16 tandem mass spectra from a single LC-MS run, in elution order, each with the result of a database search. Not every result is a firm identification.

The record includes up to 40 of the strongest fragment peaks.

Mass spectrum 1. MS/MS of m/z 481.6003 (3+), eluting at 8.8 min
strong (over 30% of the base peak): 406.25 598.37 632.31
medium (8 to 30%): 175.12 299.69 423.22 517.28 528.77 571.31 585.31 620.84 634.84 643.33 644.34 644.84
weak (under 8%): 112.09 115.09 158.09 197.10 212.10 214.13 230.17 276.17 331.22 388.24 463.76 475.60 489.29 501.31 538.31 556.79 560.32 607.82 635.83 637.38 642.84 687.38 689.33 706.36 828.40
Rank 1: [+229.1629]-TGEN[+0.9840]GRPNIVR (0.99)
Species: Chaetomium thermophilum
Precursor neutral mass: 1441.779 Da
What each peak is: 175.12 y1 | 501.31 y4 | 598.37 y5 | 299.69 y5++ | 406.25 y7++ | 463.76 y8++ | 556.79 y10++ | 331.22 b1 | 388.24 b2 | 517.28 b3 | 632.31 b4 | 689.33 b5 | 423.22 b6++ | 528.77 b8++ | 585.31 b9++ | 634.84 b10++ | 158.09 y1-NH3 | 828.40 b6-NH3 | 489.29 a3 | 475.60 precursor-H2O+++ | 212.10 PN internal | 214.13 GR internal | 112.09 imm. R-NH3 | 230.17 whole tag

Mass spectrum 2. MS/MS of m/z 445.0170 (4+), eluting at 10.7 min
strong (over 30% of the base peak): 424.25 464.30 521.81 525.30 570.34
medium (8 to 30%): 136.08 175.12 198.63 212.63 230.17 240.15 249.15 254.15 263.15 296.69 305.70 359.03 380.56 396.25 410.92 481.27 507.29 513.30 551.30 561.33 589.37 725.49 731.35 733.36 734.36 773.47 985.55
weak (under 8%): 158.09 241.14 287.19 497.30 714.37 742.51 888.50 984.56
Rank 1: [+229.1629]-GHTLPN[+0.9840]GQPLK[+229.1629]R (0.90)
Species: Chaetomium thermophilum
Precursor neutral mass: 1776.039 Da
What each peak is: 175.12 y1 | 742.51 y4 | 464.30 y6++ | 521.81 y7++ | 570.34 y8++ | 380.56 y8+++ | 287.19 b1 | 424.25 b2 | 212.63 b2++ | 525.30 b3 | 263.15 b3++ | 158.09 y1-NH3 | 725.49 y4-NH3 | 513.30 y7-NH3++ | 507.29 b3-H2O | 254.15 b3-H2O++ | 396.25 a2 | 497.30 a3 | 230.17 whole tag

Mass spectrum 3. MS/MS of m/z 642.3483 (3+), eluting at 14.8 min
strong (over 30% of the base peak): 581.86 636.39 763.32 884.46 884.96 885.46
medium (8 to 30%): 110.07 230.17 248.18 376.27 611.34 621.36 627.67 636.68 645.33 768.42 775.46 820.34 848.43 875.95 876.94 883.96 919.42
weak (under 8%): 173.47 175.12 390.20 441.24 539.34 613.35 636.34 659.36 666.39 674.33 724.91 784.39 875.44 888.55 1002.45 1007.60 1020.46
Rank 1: [+229.1629]-C[+57.0215]SGNDGVTIRPYK[+229.1629] (0.99)
Species: Chaetomium thermophilum
Precursor neutral mass: 1924.023 Da
What each peak is: 376.27 y1 | 539.34 y2 | 636.39 y3 | 581.86 y8++ | 724.91 y11++ | 768.42 y12++ | 390.20 b1 | 763.32 b5 | 820.34 b6 | 919.42 b7 | 1020.46 b8 | 645.33 b10++ | 775.46 y4-NH3 | 888.55 y5-NH3 | 1002.45 b8-H2O | 636.34 precursor-H2O+++ | 636.68 precursor-NH3+++ | 230.17 whole tag

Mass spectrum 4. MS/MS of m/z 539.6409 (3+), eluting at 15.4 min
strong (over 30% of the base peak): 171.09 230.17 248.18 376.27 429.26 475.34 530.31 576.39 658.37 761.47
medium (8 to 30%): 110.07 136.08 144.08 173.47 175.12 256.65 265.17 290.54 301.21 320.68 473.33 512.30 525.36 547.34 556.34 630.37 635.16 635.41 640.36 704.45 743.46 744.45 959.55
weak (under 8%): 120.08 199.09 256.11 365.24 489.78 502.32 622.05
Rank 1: not identified
Precursor neutral mass: 1615.901 Da

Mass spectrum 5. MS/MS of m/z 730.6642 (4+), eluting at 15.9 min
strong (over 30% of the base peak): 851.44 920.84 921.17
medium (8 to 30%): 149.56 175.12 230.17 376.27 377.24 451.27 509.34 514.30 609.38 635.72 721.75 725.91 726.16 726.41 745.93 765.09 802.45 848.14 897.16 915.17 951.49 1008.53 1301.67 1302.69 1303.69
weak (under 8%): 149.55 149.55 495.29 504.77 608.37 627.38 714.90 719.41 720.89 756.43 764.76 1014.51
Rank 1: [+229.1629]-FHIEEEGK[+229.1629]GTDAEGNK[+229.1629]IK[+229.1629] at M+1 (0.99)
Species: Chaetomium thermophilum
Precursor neutral mass: 2918.628 Da (M+1 peak)
What each peak is: 376.27 y1 | 509.34 y5++ | 609.38 y7++ | 745.93 y10++ | 635.72 y12+++ | 721.75 y14+++ | 764.76 y15+++ | 802.45 y16+++ | 848.14 y17+++ | 377.24 b1 | 514.30 b2 | 627.38 b3 | 756.43 b4 | 1014.51 b6 | 714.90 b8++ | 851.44 b11++ | 951.49 b13++ | 725.91 precursor-H2O++++ | 726.16 precursor-NH3++++ | 230.17 whole tag | 726.41 precursor-NH3++++ iso1 | 765.09 y15+++ iso1

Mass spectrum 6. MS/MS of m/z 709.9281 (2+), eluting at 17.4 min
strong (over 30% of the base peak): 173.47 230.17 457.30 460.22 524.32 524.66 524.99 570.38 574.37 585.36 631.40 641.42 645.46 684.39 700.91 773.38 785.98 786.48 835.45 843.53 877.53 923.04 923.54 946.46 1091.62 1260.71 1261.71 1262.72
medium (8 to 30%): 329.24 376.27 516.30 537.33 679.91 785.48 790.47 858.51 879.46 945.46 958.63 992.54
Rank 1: [+229.1629]-DDVVDK[+229.1629]LR at M+1 (0.35)
Precursor neutral mass: 1417.842 Da (M+1 peak)
What each peak is: 645.46 y3 | 958.63 y6 | 537.33 y7++ | 460.22 b2 | 773.38 b5 | 700.91 precursor-NH3++ | 230.17 whole tag

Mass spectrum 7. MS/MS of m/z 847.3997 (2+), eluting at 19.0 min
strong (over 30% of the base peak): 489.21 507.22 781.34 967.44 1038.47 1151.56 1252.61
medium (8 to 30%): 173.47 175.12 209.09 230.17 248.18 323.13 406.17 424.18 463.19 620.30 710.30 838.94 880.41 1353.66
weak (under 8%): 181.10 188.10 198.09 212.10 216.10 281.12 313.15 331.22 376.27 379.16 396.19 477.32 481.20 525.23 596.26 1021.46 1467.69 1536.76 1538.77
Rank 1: EPNTTLASVANC[+57.0215]NFR (0.99)
Species: Chaetomium thermophilum
Precursor neutral mass: 1692.785 Da
What each peak is: 175.12 y1 | 596.26 y4 | 710.30 y5 | 781.34 y6 | 880.41 y7 | 967.44 y8 | 1038.47 y9 | 1151.56 y10 | 1252.61 y11 | 1353.66 y12 | 1467.69 y13 | 1021.46 y9-NH3 | 209.09 b2-H2O | 323.13 b3-H2O | 424.18 b4-H2O | 525.23 b5-H2O | 313.15 a3 | 188.10 NT-CO internal | 198.09 NT-H2O internal | 212.10 PN internal | 216.10 NT internal

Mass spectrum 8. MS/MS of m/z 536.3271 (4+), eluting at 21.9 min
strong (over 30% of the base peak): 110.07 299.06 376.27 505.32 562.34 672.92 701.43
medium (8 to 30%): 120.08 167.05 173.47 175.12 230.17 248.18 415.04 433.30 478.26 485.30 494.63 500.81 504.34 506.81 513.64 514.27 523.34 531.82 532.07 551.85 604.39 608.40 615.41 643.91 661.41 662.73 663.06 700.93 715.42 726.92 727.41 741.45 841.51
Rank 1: unassigned
Precursor neutral mass: 2141.279 Da

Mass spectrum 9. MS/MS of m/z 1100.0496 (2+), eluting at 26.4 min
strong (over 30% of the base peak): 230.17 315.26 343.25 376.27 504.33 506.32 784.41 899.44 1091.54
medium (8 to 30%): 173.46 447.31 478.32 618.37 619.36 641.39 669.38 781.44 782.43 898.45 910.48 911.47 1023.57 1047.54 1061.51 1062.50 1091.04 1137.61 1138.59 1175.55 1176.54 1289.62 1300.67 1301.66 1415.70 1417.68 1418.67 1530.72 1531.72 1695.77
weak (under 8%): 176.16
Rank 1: [+229.1629]-LYYN[+0.9840]DYNLEYNGAK[+229.1629] (0.99)
Species: Chaetomium thermophilum
Precursor neutral mass: 2198.085 Da
What each peak is: 376.27 y1 | 447.31 y2 | 504.33 y3 | 618.37 y4 | 781.44 y5 | 910.48 y6 | 1023.57 y7 | 1137.61 y8 | 1300.67 y9 | 1415.70 y10 | 1530.72 y11 | 343.25 b1 | 506.32 b2 | 669.38 b3 | 784.41 b4 | 899.44 b5 | 1062.50 b6 | 1176.54 b7 | 1289.62 b8 | 1418.67 b9 | 1695.77 b11 | 315.26 a1 | 478.32 a2 | 641.39 a3 | 1091.04 precursor-H2O++ | 1091.54 precursor-NH3++ | 230.17 whole tag | 1531.72 y11 iso1

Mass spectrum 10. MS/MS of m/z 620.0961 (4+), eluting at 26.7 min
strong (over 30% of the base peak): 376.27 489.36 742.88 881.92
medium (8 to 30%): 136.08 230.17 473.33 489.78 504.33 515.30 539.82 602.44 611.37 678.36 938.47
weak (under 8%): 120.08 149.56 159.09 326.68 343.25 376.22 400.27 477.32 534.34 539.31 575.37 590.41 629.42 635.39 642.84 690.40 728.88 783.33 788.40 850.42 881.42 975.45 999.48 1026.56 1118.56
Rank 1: [+229.1629]-AVDASN[+0.9840]GRPSVAEYDLILK[+229.1629] (0.95)
Species: Chaetomium thermophilum
Precursor neutral mass: 2476.355 Da
What each peak is: 376.27 y1 | 489.36 y2 | 602.44 y3 | 690.40 y10++ | 400.27 b2 | 515.30 b3 | 788.40 b6 | 642.84 b11++ | 678.36 b12++ | 742.88 b13++ | 881.92 b15++ | 938.47 b16++ | 136.08 imm. Y | 230.17 whole tag

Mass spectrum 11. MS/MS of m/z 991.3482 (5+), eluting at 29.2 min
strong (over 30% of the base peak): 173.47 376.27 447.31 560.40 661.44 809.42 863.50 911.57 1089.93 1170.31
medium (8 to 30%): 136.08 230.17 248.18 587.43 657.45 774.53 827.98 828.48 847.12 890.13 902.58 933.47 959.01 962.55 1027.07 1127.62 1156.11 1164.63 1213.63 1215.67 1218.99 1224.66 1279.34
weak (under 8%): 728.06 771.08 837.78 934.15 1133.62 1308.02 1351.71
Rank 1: [+229.1629]-K[+229.1629]PK[+229.1629]PEEEEAPTEEEDLEELK[+229.1629]LQYYSQQITLAK[+229.1629] at M+1 (0.95)
Species: Chaetomium thermophilum
Precursor neutral mass: 4951.705 Da (M+1 peak)
What each peak is: 376.27 y1 | 447.31 y2 | 560.40 y3 | 661.44 y4 | 774.53 y5 | 902.58 y6 | 587.43 b1 | 827.98 b8++ | 863.50 b9++ | 962.55 b11++ | 1027.07 b12++ | 728.06 b13+++ | 1156.11 b14++ | 771.08 b14+++ | 1213.63 b15++ | 809.42 b15+++ | 847.12 b16+++ | 890.13 b17+++ | 1089.93 b20+++ | 1127.62 b21+++ | 1170.31 b22+++ | 1224.66 b23+++ | 1308.02 b25+++ | 136.08 imm. Y | 230.17 whole tag | 828.48 b8++ iso1

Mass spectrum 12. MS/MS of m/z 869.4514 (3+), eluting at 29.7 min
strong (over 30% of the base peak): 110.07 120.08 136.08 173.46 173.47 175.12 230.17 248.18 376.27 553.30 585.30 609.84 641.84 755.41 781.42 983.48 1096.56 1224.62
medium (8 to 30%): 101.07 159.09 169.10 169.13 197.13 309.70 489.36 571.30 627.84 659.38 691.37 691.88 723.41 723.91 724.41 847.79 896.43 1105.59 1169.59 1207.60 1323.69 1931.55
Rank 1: [+229.1629]-RPYM[+15.9949]FTQLVQLSDGSTFTIR at M+1 (0.90)
Species: Chaetomium thermophilum
Precursor neutral mass: 2605.332 Da (M+1 peak)
What each peak is: 175.12 y1 | 724.41 y6 | 781.42 y7 | 983.48 y9 | 1096.56 y10 | 1224.62 y11 | 1323.69 y12 | 1169.59 b7 | 585.30 b7++ | 641.84 b8++ | 691.37 b9++ | 755.41 b10++ | 1207.60 y11-NH3 | 1105.59 b7-CH4SO | 847.79 precursor-CH4SO+++ | 101.07 imm. Q | 120.08 imm. F | 136.08 imm. Y | 230.17 whole tag | 691.88 b9++ iso1

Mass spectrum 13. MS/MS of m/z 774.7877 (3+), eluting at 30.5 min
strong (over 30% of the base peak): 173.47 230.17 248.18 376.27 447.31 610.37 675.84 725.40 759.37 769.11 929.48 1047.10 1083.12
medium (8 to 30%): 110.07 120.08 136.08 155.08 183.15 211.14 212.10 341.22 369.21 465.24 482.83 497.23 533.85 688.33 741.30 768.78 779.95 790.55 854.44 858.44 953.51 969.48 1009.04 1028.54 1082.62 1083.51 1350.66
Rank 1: [+229.1629]-AEEEAVAVVE[+57.0215]YIK[+229.1629]K[+229.1629] (0.30)
Precursor neutral mass: 2321.341 Da
What each peak is: 376.27 y1 | 688.33 b4 | 759.37 b5 | 858.44 b6 | 929.48 b7 | 1028.54 b8 | 768.78 precursor-H2O+++ | 769.11 precursor-NH3+++ | 341.22 AVAV internal | 136.08 imm. Y | 230.17 whole tag

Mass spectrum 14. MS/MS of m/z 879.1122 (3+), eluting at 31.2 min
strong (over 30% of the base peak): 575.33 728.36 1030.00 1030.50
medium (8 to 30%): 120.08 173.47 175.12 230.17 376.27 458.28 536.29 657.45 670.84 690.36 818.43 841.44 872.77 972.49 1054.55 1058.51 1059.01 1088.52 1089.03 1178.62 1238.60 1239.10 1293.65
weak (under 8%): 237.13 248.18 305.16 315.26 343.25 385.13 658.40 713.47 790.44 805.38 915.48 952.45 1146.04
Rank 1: [+229.1629]-IDISC[+57.0215]PRPGDDLLFDDGPVFR at M+2 (0.99)
Species: Chaetomium thermophilum
Precursor neutral mass: 2634.315 Da (M+2 peak)
What each peak is: 175.12 y1 | 575.33 y5 | 690.36 y6 | 805.38 y7 | 952.45 y8 | 1178.62 y10 | 1293.65 y11 | 1088.52 y19++ | 1146.04 y20++ | 343.25 b1 | 458.28 b2 | 658.40 b4 | 818.43 b5 | 915.48 b6 | 536.29 b7++ | 670.84 b10++ | 728.36 b11++ | 841.44 b13++ | 972.49 b15++ | 1030.00 b16++ | 1058.51 b17++ | 305.16 y2-NH3 | 1054.55 b7-NH3 | 315.26 a1 | 790.44 a5 | 872.77 precursor-NH3+++ | 385.13 PGDD internal | 120.08 imm. F | 230.17 whole tag | 1030.50 b16++ iso1 | 1059.01 b17++ iso1 | 1089.03 y19++ iso1

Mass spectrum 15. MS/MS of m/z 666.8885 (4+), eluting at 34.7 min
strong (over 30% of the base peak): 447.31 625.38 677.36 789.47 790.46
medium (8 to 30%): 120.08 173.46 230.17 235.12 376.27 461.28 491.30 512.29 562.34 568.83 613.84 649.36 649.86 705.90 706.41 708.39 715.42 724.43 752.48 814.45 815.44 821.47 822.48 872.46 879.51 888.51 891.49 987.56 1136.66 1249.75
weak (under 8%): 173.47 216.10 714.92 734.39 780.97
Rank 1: [+229.1629]-AIFLDPHLLPTLTNVLN[+0.9840]DAK[+229.1629] (0.99)
Species: Chaetomium thermophilum
Precursor neutral mass: 2663.525 Da
What each peak is: 376.27 y1 | 447.31 y2 | 562.34 y3 | 677.36 y4 | 789.47 b5 | 512.29 b7++ | 1136.66 b8 | 568.83 b8++ | 1249.75 b9 | 625.38 b9++ | 724.43 b11++ | 780.97 b12++ | 888.51 b14++ | 715.42 b11-H2O++ | 822.48 b13-H2O++ | 879.51 b14-H2O++ | 216.10 TN internal | 235.12 PH internal | 461.28 PHLL internal | 120.08 imm. F | 230.17 whole tag

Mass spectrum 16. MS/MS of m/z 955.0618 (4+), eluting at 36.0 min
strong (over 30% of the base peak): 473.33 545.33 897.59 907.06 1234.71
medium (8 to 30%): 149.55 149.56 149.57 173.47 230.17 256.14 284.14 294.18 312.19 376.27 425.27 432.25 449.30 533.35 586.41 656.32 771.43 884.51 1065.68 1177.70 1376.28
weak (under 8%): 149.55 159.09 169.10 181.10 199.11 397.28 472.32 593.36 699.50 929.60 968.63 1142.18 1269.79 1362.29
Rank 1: [+229.1629]-MAIPEIPTLFLK[+229.1629]PATSLADPWPAPTIIPK[+229.1629] at M+1 (0.90)
Species: Chaetomium thermophilum
Precursor neutral mass: 3816.218 Da (M+1 peak)
What each peak is: 376.27 y1 | 473.33 y2 | 586.41 y3 | 699.50 y4 | 897.59 y6 | 449.30 y6++ | 968.63 y7 | 1065.68 y8 | 533.35 y8++ | 432.25 b2 | 545.33 b3 | 771.43 b5 | 884.51 b6 | 907.06 b12++ | 1234.71 b19++ | 1376.28 b21++ | 169.10 PA internal | 181.10 PT-H2O internal | 199.11 PT internal | 256.14 PW-CO internal | 284.14 PW internal | 294.18 IPT-H2O internal | 312.19 IPT internal | 425.27 IPTL internal | 593.36 PAPTII internal | 929.60 PTLFLK[+229.1629] internal | 159.09 imm. W | 230.17 whole tag

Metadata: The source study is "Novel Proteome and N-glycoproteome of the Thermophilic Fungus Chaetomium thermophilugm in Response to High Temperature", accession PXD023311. Taxonomy: Thermochaetoides thermophila. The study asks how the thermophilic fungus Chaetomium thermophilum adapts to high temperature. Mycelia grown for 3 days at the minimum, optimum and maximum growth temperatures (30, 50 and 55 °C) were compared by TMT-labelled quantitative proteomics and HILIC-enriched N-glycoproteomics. Sample details: strain: CGMCC 3.17990; material: mycelium; medium: CCM medium; time: 3 days growth; temperature: 30, 50 and 55 °C mixed in one TMT set; fraction: 14. The peptides come from proteins digested with trypsin. Fragmentation by HCD; spectra measured on Q Exactive Plus.